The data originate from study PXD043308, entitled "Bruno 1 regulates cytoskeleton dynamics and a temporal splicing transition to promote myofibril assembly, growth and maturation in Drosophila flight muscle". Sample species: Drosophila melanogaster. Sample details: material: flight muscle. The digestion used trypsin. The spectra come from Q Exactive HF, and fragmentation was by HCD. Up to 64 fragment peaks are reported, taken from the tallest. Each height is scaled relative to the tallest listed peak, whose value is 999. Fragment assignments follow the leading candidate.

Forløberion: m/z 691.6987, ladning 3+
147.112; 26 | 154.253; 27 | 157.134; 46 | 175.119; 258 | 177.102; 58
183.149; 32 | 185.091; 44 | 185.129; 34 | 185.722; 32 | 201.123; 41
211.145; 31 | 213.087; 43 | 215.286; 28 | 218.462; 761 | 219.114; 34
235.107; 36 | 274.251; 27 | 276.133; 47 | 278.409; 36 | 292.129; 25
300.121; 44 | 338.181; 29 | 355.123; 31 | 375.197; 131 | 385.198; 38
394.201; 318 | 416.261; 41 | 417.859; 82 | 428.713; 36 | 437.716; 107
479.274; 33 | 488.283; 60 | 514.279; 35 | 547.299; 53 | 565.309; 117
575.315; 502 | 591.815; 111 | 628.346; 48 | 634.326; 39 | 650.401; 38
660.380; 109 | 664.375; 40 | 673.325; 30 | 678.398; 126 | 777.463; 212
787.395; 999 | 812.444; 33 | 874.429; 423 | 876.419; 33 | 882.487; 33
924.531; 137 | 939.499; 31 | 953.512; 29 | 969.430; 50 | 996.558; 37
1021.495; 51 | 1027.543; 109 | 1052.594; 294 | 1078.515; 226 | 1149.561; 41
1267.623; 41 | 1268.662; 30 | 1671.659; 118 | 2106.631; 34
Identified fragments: 787.395 (y7); 575.315 (y5); 874.429 (y8); 394.201 (y7(2+)); 1052.594 (b11); 175.119 (y1); 1078.515 (y10); 777.463 (b8); 924.531 (b9); 375.197 (y3); 678.398 (b7); 565.309 (b6); 660.380 (b7-H2O); 437.716 (y8(2+)); 488.283 (y4); 547.299 (b6-H2O); 1021.495 (y9); 276.133 (internal-FAG); 157.134 (internal-LA-CO); 185.091 (internal-SP); 300.121 (internal-SPD); 213.087 (internal-PD); 1149.561 (y11); 201.123 (internal-SI); 650.401 (a7); 385.198 (y7-H2O(2+)); 428.713 (y8-H2O(2+)); 235.107 (internal-FS); 185.129 (internal-LA); 219.114 (internal-FA); 338.181 (internal-HSI); 292.129 (internal-GFS)
Suggested sequence: IGAVHSIVFAGFSPDSLAER
Chance of being right: 99%
Modified residues: none
Theoretical neutral mass: 2072.0691 Da
Mass error: +2.5 ppm
Share of listed intensity explained: 69%
Bond coverage: 12 of 19
Protein match: Acetyl-coenzyme A synthetase (AcCoAS, Q9VP61)
Protein positions: 163-182
Taxon: Drosophila melanogaster
Neutral mass: 2072.074 Da
Order not fixed by the main ion series: I1-S6, P14-D15, A18-E19